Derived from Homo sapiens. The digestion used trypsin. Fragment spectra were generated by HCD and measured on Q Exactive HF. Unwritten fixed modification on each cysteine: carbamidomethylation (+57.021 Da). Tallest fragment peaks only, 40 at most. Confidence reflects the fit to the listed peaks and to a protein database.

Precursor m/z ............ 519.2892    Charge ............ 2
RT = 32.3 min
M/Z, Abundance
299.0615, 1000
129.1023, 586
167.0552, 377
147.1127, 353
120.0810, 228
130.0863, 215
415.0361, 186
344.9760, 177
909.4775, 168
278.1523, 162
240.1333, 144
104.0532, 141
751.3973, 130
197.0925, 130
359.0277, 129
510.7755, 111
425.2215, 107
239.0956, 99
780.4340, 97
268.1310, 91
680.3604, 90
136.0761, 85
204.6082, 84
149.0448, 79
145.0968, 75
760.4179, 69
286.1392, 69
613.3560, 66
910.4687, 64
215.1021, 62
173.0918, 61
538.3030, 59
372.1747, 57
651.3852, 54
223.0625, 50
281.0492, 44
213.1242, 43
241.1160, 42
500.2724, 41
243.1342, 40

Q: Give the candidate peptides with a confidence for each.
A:
#1 KEELLFMK (confidence 0.99)

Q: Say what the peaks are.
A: [(147.1127, "y1"), (278.1523, "y2"), (425.2215, "y3"), (538.3030, "y4"), (651.3852, "y5"), (780.4340, "y6"), (909.4775, "y7"), (500.2724, "b4"), (613.3560, "b5"), (760.4179, "b6"), (129.1023, "y1-H2O"), (130.0863, "y1-NH3"), (240.1333, "b2-H2O"), (241.1160, "b2-NH3"), (510.7755, "precursor-NH3++"), (372.1747, "internal-EEL"), (104.0532, "imm(M)"), (120.0810, "imm(F)")]

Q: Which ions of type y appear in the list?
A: y1, y2, y3, y4, y5, y6 and y7.